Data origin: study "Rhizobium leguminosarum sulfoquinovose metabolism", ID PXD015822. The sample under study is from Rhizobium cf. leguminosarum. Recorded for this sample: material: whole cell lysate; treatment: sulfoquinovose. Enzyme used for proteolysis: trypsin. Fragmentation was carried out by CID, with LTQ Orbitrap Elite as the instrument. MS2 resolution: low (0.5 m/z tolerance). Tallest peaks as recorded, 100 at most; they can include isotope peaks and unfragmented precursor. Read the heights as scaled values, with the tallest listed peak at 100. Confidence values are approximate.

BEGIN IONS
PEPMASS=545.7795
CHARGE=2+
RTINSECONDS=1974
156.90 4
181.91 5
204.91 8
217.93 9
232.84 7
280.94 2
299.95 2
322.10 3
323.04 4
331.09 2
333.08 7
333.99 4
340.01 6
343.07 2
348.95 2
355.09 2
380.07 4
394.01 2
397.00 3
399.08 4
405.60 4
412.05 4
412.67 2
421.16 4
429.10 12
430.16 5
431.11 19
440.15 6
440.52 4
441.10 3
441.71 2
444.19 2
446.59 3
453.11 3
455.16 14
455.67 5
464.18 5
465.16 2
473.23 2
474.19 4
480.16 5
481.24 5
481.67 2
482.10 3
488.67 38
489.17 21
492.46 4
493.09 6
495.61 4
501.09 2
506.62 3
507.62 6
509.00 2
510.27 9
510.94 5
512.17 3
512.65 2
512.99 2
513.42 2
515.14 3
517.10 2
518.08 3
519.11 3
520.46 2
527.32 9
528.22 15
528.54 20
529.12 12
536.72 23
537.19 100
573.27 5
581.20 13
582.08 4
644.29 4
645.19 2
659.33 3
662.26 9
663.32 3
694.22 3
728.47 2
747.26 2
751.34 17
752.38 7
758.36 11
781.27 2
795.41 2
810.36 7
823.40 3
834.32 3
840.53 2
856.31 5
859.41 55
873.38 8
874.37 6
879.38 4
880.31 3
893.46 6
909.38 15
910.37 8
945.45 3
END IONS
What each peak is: [(333.08, "y3 +DAK"), (480.16, "y4 +F"), (581.20, "y5 +T"), (751.34, "y7 +GI"), (879.38, "y8 +Q"), (488.67, "y9^2 +P"), (510.27, "b5"), (758.36, "b7 +TF"), (873.38, "b8 +D"), (322.10, "b3-H2O"), (323.04, "b3-NH3"), (380.07, "b4-NH3"), (856.31, "b8-NH3"), (537.19, "p-H2O^2"), (582.08, "y5 13C"), (752.38, "y7 13C"), (874.37, "b8 13C"), (880.31, "y8 13C")]
Peptide call: NPQGITFDAK
Conf.: high
Competing matches: none
Formula: C48H75N13O16
Calculated monoisotopic mass: 1089.5455 Da
Error: -0.9 ppm
Matched intensity: 34%
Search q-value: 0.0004
Measured neutral mass: 1089.544 Da